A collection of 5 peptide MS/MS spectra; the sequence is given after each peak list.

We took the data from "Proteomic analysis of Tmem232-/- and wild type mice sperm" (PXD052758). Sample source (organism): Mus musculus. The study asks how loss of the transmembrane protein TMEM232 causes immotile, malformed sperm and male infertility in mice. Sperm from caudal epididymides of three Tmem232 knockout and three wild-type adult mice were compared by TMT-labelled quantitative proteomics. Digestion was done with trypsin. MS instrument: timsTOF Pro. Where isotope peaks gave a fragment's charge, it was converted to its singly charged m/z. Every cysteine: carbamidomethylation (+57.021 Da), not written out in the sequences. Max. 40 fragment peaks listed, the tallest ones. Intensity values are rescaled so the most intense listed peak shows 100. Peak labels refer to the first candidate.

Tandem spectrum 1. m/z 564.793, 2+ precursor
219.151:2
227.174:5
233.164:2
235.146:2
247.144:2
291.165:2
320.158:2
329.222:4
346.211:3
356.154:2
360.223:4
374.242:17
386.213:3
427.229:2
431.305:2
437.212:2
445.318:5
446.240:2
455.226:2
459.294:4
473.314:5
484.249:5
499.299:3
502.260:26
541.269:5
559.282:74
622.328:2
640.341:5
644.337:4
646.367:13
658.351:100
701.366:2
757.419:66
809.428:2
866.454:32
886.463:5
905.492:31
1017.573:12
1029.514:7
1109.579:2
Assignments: {"y3": 386.213, "y4": 499.299, "y5": 646.367, "y6": 809.428, "y7": 866.454, "y8": 1029.514, "b3": 320.158, "a2": 235.146}
Proposed sequence: VYGYFLPNR
Assignment confidence: probable
Backbone bonds with an ion: 6 of 8
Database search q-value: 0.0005

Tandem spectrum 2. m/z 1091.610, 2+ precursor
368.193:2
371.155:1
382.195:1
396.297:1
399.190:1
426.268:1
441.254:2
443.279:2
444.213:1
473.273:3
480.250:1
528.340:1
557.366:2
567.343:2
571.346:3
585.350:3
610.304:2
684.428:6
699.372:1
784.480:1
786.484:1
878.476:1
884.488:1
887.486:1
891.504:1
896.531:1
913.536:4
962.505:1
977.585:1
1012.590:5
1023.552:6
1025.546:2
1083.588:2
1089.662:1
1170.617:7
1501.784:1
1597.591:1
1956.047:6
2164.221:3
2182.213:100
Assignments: {"y9": 1023.552, "y10": 1170.617, "y12²⁺": 699.372, "y16²⁺": 884.488, "y18": 1956.047, "b7": 684.428, "b9": 913.536, "b10": 1012.590, "b6-H2O": 567.343, "prec": 2182.213}
Proposed sequence: LLTSGIVTQVFPLHDTEALK
Assignment confidence: probable
Backbone bonds with an ion: 7 of 19
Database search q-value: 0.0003

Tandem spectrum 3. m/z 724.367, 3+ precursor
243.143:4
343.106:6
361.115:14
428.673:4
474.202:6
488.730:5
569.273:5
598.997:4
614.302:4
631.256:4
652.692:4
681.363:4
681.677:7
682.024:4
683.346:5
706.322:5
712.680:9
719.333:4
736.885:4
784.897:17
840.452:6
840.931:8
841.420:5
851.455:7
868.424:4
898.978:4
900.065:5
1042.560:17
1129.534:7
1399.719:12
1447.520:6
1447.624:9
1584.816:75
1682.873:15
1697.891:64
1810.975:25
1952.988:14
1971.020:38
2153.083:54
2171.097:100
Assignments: {"y9": 1042.560, "y12": 1399.719, "y14": 1584.816, "y15": 1697.891, "y16": 1810.975, "y17": 1971.020, "b3": 361.115, "b4": 474.202, "b10": 1129.534, "y15-H2O²⁺": 840.452, "y15-NH3²⁺": 840.931, "y17-H2O": 1952.988, "b3-H2O": 343.106, "b5-H2O": 569.273, "prec": 2171.097, "int NK": 243.143}
Proposed sequence: EACIINANKDDRPEGLSLR
Assignment confidence: probable
Backbone bonds with an ion: 6 of 18
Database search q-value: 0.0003

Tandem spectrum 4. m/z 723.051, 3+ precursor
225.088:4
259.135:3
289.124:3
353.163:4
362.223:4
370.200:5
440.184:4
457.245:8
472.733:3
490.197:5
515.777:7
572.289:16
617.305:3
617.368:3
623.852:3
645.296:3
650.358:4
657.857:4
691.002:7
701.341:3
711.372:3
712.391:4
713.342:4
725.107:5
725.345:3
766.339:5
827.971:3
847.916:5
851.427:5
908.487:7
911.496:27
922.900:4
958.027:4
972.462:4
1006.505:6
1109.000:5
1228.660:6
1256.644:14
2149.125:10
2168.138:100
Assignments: {"y8": 911.496, "y15²⁺": 908.487, "y16²⁺": 958.027, "b8": 1006.505, "b9²⁺": 572.289, "b10": 1256.644, "b7-H2O": 851.427, "a10": 1228.660}
Proposed sequence: DHVYLQLHHLPPEQLATR
Assignment confidence: probable
Backbone bonds with an ion: 5 of 17
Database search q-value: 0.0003

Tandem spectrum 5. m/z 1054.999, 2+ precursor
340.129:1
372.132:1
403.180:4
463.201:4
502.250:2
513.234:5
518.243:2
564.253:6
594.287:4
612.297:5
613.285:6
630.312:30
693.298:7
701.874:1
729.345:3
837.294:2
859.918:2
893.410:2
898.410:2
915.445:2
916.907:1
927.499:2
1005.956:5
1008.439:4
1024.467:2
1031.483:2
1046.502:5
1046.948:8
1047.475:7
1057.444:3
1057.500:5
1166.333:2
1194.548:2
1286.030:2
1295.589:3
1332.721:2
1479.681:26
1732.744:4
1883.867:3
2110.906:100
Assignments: {"y3": 463.201, "y4": 564.253, "y5": 693.298, "y7": 893.410, "y8": 1008.439, "y10": 1194.548, "y11": 1295.589, "y13": 1479.681, "b6": 630.312, "b9": 915.445, "b6-H2O": 612.297, "b6-NH3": 613.285, "b9-NH3": 898.410, "int SDSL": 403.180}
Proposed sequence: VQSDSLPSTSVDSIETCQR
Assignment confidence: probable
Backbone bonds with an ion: 8 of 18
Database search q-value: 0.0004